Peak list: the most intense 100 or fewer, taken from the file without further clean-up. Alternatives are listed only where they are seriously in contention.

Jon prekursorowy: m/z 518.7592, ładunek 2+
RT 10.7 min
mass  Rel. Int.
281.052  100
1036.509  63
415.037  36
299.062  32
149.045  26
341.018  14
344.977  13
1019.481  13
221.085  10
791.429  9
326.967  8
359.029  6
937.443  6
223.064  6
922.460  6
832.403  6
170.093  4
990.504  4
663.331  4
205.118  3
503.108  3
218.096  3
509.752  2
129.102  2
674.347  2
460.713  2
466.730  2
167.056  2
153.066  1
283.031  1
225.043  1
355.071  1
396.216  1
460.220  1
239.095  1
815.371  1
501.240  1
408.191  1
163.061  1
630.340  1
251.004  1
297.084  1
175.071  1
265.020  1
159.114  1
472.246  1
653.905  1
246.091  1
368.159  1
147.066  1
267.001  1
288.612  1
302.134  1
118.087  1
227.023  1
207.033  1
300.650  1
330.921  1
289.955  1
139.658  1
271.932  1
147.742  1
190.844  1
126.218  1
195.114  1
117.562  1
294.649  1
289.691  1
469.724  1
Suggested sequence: NMKKQSDSV - fairly high, 90%
Precursor mass error: +1.9 ppm | Bond coverage: 6 of 8 | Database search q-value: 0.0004 | From protein: Small EDRK-rich factor 2 (SERF2, P84101) | Position in protein: 14-22 | Organism: Homo sapiens | Precursor neutral mass: 1035.504 Da
Ions assigned: 118.087 y1 | 205.118 y2 | 218.096 a2 | 246.091 b2 | 302.134 y3-H2O | 396.216 y7++ | 408.191 b7-NH3++ | 460.220 b8++ | 509.752 precursor-H2O++ | 630.340 b5 | 663.331 y6 | 791.429 y7 | 815.371 b7-NH3 | 832.403 b7 | 922.460 y8 | 1036.509 precursor

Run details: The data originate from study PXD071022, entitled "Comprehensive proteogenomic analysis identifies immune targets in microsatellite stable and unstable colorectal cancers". Derived from Homo sapiens. The sample: material: primary tumor tissue (colon); clinical group: colorectal signet ring cell carcinoma; extract: HLA class I peptides (W6/32 immunoprecipitation). Measurement was carried out with no protease digestion. Acquisition instrument: Orbitrap Ascend.